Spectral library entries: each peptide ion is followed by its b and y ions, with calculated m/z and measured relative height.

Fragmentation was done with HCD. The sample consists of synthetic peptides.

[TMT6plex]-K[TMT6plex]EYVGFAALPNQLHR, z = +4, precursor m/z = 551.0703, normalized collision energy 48
mz:175.119 int:30 (y1)
mz:294.218 int:3 (b1(2+))
mz:312.178 int:10 (y2)
mz:334.185 int:1 (y5(2+))
mz:358.739 int:29 (b2(2+))
mz:382.712 int:3 (y6(2+))
mz:425.262 int:9 (y3)
mz:440.271 int:34 (b3(2+))
mz:489.805 int:24 (b4(2+))
mz:518.316 int:100 (b5(2+))
mz:553.320 int:7 (y4)
mz:587.428 int:3 (b1)
mz:591.850 int:52 (b6(2+))
mz:627.368 int:23 (b7(2+))
mz:662.887 int:4 (b8(2+))
mz:667.363 int:13 (y5)
mz:716.471 int:3 (b2)
mz:764.416 int:24 (y6)
mz:877.500 int:2 (y7)
mz:879.534 int:3 (b3)
mz:978.602 int:2 (b4)
mz:1035.624 int:6 (b5)
mz:1182.692 int:1 (b6)

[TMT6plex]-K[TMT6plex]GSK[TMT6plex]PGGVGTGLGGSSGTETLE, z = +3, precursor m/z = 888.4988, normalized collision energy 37
mz:148.060 int:40 (y1)
mz:261.145 int:65 (y2)
mz:294.218 int:7 (b1(2+))
mz:362.192 int:11 (y3)
mz:366.244 int:4 (b3(2+))
mz:544.873 int:67 (b4(2+))
mz:587.428 int:27 (b1)
mz:593.400 int:5 (b5(2+))
mz:621.911 int:12 (b6(2+))
mz:650.421 int:26 (b7(2+))
mz:699.955 int:65 (b8(2+))
mz:728.466 int:41 (b9(2+))
mz:731.482 int:7 (b3)
mz:778.990 int:51 (b10(2+))
mz:807.501 int:100 (b11(2+))
mz:864.043 int:92 (b12(2+))
mz:892.554 int:73 (b13(2+))
mz:921.064 int:77 (b14(2+))
mz:964.580 int:57 (b15(2+))
mz:1008.096 int:39 (b16(2+))
mz:1036.607 int:45 (b17(2+))
mz:1087.131 int:22 (b18(2+))
mz:1088.740 int:24 (b4)
mz:1151.652 int:39 (b19(2+))
mz:1202.176 int:14 (b20(2+))

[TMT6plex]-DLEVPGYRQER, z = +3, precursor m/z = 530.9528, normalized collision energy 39
mz:175.119 int:39 (y1)
mz:294.664 int:1 (y4(2+))
mz:304.162 int:4 (y2)
mz:345.197 int:27 (b1)
mz:376.196 int:2 (y5(2+))
mz:404.707 int:1 (y6(2+))
mz:432.220 int:13 (y3)
mz:453.233 int:19 (y7(2+))
mz:458.281 int:36 (b2)
mz:502.767 int:34 (y8(2+))
mz:567.289 int:2 (y9(2+))
mz:580.319 int:4 (b8(2+))
mz:587.324 int:100 (b3)
mz:588.321 int:45 (y4)
mz:623.831 int:21 (y10(2+))
mz:644.348 int:1 (b9(2+))
mz:686.392 int:20 (b4)
mz:708.870 int:7 (b10(2+))
mz:751.385 int:1 (y5)
mz:808.406 int:1 (y6)
mz:840.466 int:1 (b6)
mz:905.459 int:5 (y7)

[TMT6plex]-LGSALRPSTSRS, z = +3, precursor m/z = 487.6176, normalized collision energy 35
mz:106.050 int:8 (y1)
mz:262.151 int:4 (y2)
mz:317.661 int:17 (y6(2+))
mz:343.254 int:9 (b1)
mz:349.183 int:5 (y3)
mz:395.712 int:3 (y7(2+))
mz:400.276 int:20 (b2)
mz:414.269 int:61 (b6(2+))
mz:450.231 int:11 (y4)
mz:452.254 int:2 (y8(2+))
mz:487.308 int:52 (b3)
mz:506.311 int:7 (b8(2+))
mz:531.289 int:3 (y10(2+))
mz:537.263 int:14 (y5)
mz:556.835 int:16 (b9(2+))
mz:558.345 int:67 (b4)
mz:559.799 int:22 (y11(2+))
mz:600.351 int:31 (b10(2+))
mz:634.315 int:100 (y6)
mz:671.429 int:18 (b5)

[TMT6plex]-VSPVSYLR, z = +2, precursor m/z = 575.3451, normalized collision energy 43
mz:175.119 int:100 (y1)
mz:288.203 int:10 (y2)
mz:329.239 int:46 (b1)
mz:367.713 int:1 (y6(2+))
mz:416.271 int:54 (b2)
mz:451.266 int:6 (y3)
mz:513.323 int:3 (b3)
mz:538.298 int:7 (y4)
mz:612.392 int:28 (b4)
mz:637.367 int:3 (y5)
mz:699.424 int:45 (b5)
mz:734.420 int:18 (y6)
mz:821.452 int:25 (y7)
mz:862.487 int:10 (b6)

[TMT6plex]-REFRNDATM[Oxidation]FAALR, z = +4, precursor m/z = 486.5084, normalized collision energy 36
mz:175.119 int:27 (y1)
mz:193.639 int:2 (b1(2+))
mz:215.642 int:1 (y4(2+))
mz:258.161 int:1 (b2(2+))
mz:273.499 int:2 (b4(3+))
mz:288.203 int:12 (y2)
mz:289.176 int:2 (y5(2+))
mz:311.514 int:4 (b5(3+))
mz:349.856 int:100 (b6(3+))
mz:359.240 int:58 (y3)
mz:373.535 int:9 (b7(3+))
mz:386.271 int:2 (b1)
mz:407.218 int:31 (b8(3+))
mz:409.745 int:4 (b4(2+))
mz:430.277 int:74 (y4)
mz:456.229 int:28 (b9(3+))
mz:505.252 int:4 (b10(3+))
mz:524.280 int:25 (b6(2+))
mz:528.931 int:4 (b11(3+))
mz:559.799 int:7 (b7(2+))
mz:577.346 int:50 (y5)
mz:610.323 int:25 (b8(2+))
mz:683.840 int:15 (b9(2+))
mz:724.381 int:3 (y6)
mz:757.375 int:4 (b10(2+))
mz:792.893 int:2 (b11(2+))
mz:828.412 int:2 (b12(2+))
mz:896.466 int:2 (y8)

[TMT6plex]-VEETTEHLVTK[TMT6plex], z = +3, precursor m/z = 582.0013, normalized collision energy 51
mz:329.239 int:79 (b1)
mz:376.276 int:78 (y1)
mz:458.281 int:100 (b2)
mz:477.323 int:83 (y2)
mz:576.392 int:50 (y3)
mz:587.324 int:96 (b3)
mz:688.371 int:67 (b4)
mz:789.419 int:39 (b5)
mz:918.462 int:32 (b6)

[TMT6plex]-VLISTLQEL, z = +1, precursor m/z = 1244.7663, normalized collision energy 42
mz:132.102 int:1 (y1)
mz:329.239 int:100 (b1)
mz:442.323 int:75 (b2)
mz:555.407 int:22 (b3)
mz:642.439 int:15 (b4)
mz:743.486 int:4 (b5)